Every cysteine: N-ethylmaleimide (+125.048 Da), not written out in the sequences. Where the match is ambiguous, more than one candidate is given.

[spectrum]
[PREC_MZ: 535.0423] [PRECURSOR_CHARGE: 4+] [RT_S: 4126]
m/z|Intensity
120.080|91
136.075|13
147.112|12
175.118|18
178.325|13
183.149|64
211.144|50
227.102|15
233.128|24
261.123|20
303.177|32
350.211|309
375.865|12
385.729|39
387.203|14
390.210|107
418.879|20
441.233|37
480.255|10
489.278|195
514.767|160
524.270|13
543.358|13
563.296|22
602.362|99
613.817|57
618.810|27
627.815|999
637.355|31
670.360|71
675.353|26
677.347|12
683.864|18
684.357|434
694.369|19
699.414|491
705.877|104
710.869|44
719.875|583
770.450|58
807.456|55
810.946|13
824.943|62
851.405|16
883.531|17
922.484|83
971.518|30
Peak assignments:
175.118	y1
303.177	y3
390.210	y4
489.278	y5
602.362	y6
699.414	y7
350.211	y7 2+
770.450	y8
385.729	y8 2+
883.531	y9
441.233	b8 2+
514.767	b9 2+
563.296	b10 2+
375.865	b10 3+
627.815	b11 2+
418.879	b11 3+
684.357	b12 2+
719.875	b13 2+
480.255	b13 3+
824.943	b15 2+
618.810	b11-H2O 2+
675.353	b12-H2O 2+
710.869	b13-H2O 2+
183.149	int. PL-CO
211.144	int. PL
227.102	int. PE
120.080	Imm-F
Sequences that fit: {"ERRPGGVEFPELAPLVSGAR": "50%", "ERRPGGVEFPEIAPLVSGAR": "50%"}
I/L variants: identical fragment masses.
Precursor neutral mass: 2136.140 Da

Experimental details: Species in the dataset: Yarrowia lipolytica and Rhodotorula toruloides. Conditions of this sample: strain: IFO0880; material: cells; method: label-free data-dependent acquisition, Orbitrap Fusion Lumos. Proteins were cut into peptides with trypsin. Ions fragmented via HCD.